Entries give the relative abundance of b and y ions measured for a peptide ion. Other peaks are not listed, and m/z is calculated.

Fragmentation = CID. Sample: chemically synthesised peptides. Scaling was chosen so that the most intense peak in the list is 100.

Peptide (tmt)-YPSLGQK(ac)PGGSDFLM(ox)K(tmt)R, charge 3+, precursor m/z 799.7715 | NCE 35
266.692=1 y2++
393.234=35 b1
396.752=1 y4++
470.286=35 y5++
490.286=2 b2
523.298=10 b7++
527.799=1 y6++
532.377=1 y2
571.315=2 y7++
577.318=3 b3
599.826=1 y8++
600.335=1 b9++
628.337=2 y9++
672.361=3 b11++
676.863=29 y10++
679.412=2 y3
690.402=6 b4
729.875=6 b12++
747.424=7 b5
761.916=6 y11++
792.496=4 y4
854.456=11 y13++
859.951=5 b14++
875.482=16 b6
910.998=3 y14++
939.565=6 y5
954.514=7 y15++
1003.041=100 y16++
1045.588=21 b7
1054.592=1 y6
1112.098=17 b16++
1141.624=1 y7
1199.662=1 b9
1255.667=2 y9
1256.684=4 b10
1343.716=1 b11
1352.719=11 y10
1458.743=17 b12

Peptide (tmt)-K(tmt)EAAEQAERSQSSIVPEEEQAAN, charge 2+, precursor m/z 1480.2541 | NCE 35
587.428=11 b1
716.471=19 b2
787.508=10 b3
843.962=4 b11++
858.545=10 b4
887.374=23 y8
922.935=2 y17++
930.994=17 b13++
986.443=8 y9
987.588=67 b5
1037.071=100 b15++
1085.597=4 b16++
1087.004=2 y20++
1115.646=14 b6
1150.118=67 b17++
1186.683=11 b7
1214.640=73 b18++
1273.591=1 y12
1279.161=67 b19++
1315.726=41 b8
1343.190=54 b20++
1378.709=58 b21++
1401.649=5 y13
1414.227=100 b22++
1558.859=6 b10
1644.782=11 y15
1686.917=16 b11
1773.950=11 b12
1844.862=4 y17
1860.982=5 b13
1972.921=6 y18
1974.066=34 b14

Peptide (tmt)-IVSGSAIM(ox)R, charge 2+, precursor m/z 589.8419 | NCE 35
343.254=100 b1
442.323=67 b2
529.355=17 b3
650.329=17 y6
673.408=67 b5
737.361=50 y7
744.445=83 b6
836.429=100 y8
857.529=100 b7
1004.565=33 b8

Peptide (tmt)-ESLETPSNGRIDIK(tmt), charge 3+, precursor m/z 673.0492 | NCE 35
359.213=12 b1
376.276=21 y1
437.290=1 y5++
446.245=9 b2
465.800=3 y6++
489.360=56 y2
522.822=5 y7++
559.329=11 b3
566.338=2 y8++
604.387=19 y3
614.864=12 y9++
650.838=22 b10++
665.388=29 y10++
688.371=28 b4
707.380=2 b11++
717.471=13 y4
729.909=9 y11++
764.894=100 b12++
786.451=10 y12++
789.419=23 b5
821.436=9 b13++
829.967=39 y13++
873.572=2 y5
886.472=9 b6
930.593=100 y6
973.504=2 b7
1087.547=2 b8
1228.721=3 y9

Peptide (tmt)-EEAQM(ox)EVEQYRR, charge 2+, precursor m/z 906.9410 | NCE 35
622.342=50 y4
727.838=100 y11++
819.885=50 b11++
1191.540=50 b8

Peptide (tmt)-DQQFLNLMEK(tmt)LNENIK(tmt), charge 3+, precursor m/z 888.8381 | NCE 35
345.197=30 b1
376.276=38 y1
473.256=13 b2
489.360=19 y2
601.314=30 b3
603.403=38 y3
658.919=53 y7++
723.440=17 y8++
732.445=21 y4
748.383=32 b4
788.960=28 y9++
845.502=23 y10++
846.488=75 y5
853.471=68 b10++
861.467=26 b5
902.524=17 y11++
910.013=36 b11++
959.066=32 y12++
959.572=55 y6
967.034=45 b12++
975.510=26 b6
1031.556=58 b13++
1032.600=60 y13++
1088.594=100 b7
1096.629=19 y14++
1145.119=49 b15++
1160.659=43 y15++
1219.634=36 b8
1316.830=8 y7
1348.677=21 b9
1445.873=8 y8
1576.913=4 y9
1705.935=2 b10

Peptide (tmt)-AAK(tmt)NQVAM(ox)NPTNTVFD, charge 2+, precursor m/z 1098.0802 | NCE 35
644.876=9 b8++
701.897=28 b9++
729.502=6 b3
750.424=9 b10++
793.373=19 y7
800.948=25 b11++
843.545=9 b4
857.969=41 b12++
907.416=9 y8
908.493=81 b13++
912.462=12 y14++
958.027=100 b14++
971.604=16 b5
1031.561=59 b15++
1054.451=25 y9
1070.672=53 b6
1125.488=3 y10
1141.709=28 b7
1224.557=9 y11
1288.745=22 b8
1402.788=44 b9
1600.888=6 b11

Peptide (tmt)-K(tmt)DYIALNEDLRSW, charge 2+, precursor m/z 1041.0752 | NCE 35
403.196=7 y6++
448.230=2 y3
561.314=84 y4
581.865=4 b6++
587.428=14 b1
608.820=2 y10++
638.887=3 b7++
676.341=13 y5
690.351=3 y11++
702.455=73 b2
703.408=17 b8++
747.865=2 y12++
760.922=22 b9++
805.384=7 y6
817.464=9 b10++
865.518=26 b3
895.514=40 b11++
919.427=15 y7
939.030=66 b12++
978.602=27 b4
1032.511=10 y8
1049.640=13 b5
1103.548=21 y9
1162.724=14 b6
1216.632=10 y10
1276.767=7 b7
1379.695=72 y11
1405.809=13 b8
1494.722=14 y12
1520.836=100 b9
1633.920=2 b10

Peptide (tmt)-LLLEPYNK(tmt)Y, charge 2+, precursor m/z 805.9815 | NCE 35
343.254=26 b1
456.338=33 b2
457.253=6 y5++
539.339=5 y2
569.422=31 b3
653.382=8 y3
698.465=79 b4
715.445=36 b8++
795.518=2 b5
816.445=3 y4
913.498=100 y5
958.581=3 b6
1042.541=30 y6
1072.624=3 b7
1155.625=27 y7
1268.709=21 y8

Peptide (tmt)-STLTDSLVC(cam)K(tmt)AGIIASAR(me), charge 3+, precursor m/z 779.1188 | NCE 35
260.172=1 y2
317.202=5 b1
347.204=2 y3
418.250=10 b2
531.334=16 b3
565.366=4 y9++
632.382=8 b4
644.409=7 y6
645.382=16 y10++
694.916=14 y11++
701.430=23 y7
747.409=83 b5
751.458=22 y12++
772.468=10 y8
782.444=10 b10++
794.974=100 y13++
817.963=19 b11++
834.441=14 b6
846.474=30 b12++
852.487=11 y14++
903.011=56 y15++
947.525=21 b7
959.553=39 y16++
995.076=11 b15++
1010.077=22 y17++
1038.592=12 b16++
1046.593=13 b8
1074.111=13 b17++
1129.725=5 y9
1206.624=3 b9
1289.756=7 y10
1388.824=3 y11
1501.909=1 y12

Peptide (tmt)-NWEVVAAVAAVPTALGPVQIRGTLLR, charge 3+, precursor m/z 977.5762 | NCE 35
344.213=12 b1
502.335=10 y4
530.292=10 b2
559.356=15 y5
576.864=10 y10++
605.375=15 y11++
659.335=54 b3
661.917=2 y12++
697.436=7 y13++
715.457=7 y6
747.959=15 y14++
758.403=56 b4
796.486=76 y15++
846.020=24 y16++
857.472=68 b5
881.539=34 y17++
917.057=61 y18++
928.509=29 b6
956.600=93 y8
966.591=29 y19++
999.546=39 b7
1002.110=34 y20++
1037.628=100 y21++
1055.668=10 y9
1087.163=56 y22++
1098.615=24 b8
1136.697=80 y23++
1152.721=12 y10
1169.652=20 b9
1186.686=17 b21++
1201.218=49 y24++
1209.743=10 y11
1215.197=7 b22++
1240.689=27 b10
1265.721=7 b23++
1294.258=27 y25++
1322.263=7 b24++
1322.827=15 y12
1339.757=20 b11
1378.805=51 b25++
1393.864=5 y13
1436.810=5 b12
1537.858=7 b13
1591.964=17 y15

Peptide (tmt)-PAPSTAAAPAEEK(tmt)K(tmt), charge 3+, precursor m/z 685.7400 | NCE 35
327.223=2 b1
367.270=21 y2++
376.276=14 y1
398.260=29 b2
431.792=25 y3++
495.313=2 b3
496.313=12 y4++
531.832=5 y5++
580.358=100 y6++
582.345=5 b4
615.877=17 y7++
651.395=17 y8++
733.534=8 y2
737.438=7 y10++
754.430=10 b6
780.953=7 y11++
825.467=14 b7
829.480=92 y12++
840.472=14 b13++
862.576=37 y3
864.998=6 y13++
896.504=24 b8
991.619=7 y4
1062.656=4 y5
1064.594=2 b10
1159.709=32 y6
1193.636=4 b11
1230.746=5 y7
1301.783=4 y8
1322.679=2 b12

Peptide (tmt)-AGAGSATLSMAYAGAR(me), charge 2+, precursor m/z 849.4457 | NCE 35
301.207=10 b1
317.193=2 y3
358.229=13 b2
388.230=5 y4
420.705=4 y8++
429.266=9 b3
477.247=2 y9++
486.287=8 b4
527.771=3 y10++
551.294=7 y5
563.290=3 y11++
573.319=12 b5
606.806=4 y12++
622.331=9 y6
635.316=5 y13++
644.357=19 b6
670.835=2 y14++
699.346=9 y15++
745.404=20 b7
753.371=13 y7
840.403=100 y8
858.488=7 b8
945.520=11 b9
953.487=12 y9
1054.535=16 y10
1076.561=6 b10
1125.572=13 y11
1147.598=14 b11
1212.604=7 y12
1269.626=12 y13
1310.661=10 b12
1340.663=9 y14
1381.698=6 b13
1397.684=17 y15
1438.720=4 b14
1509.757=10 b15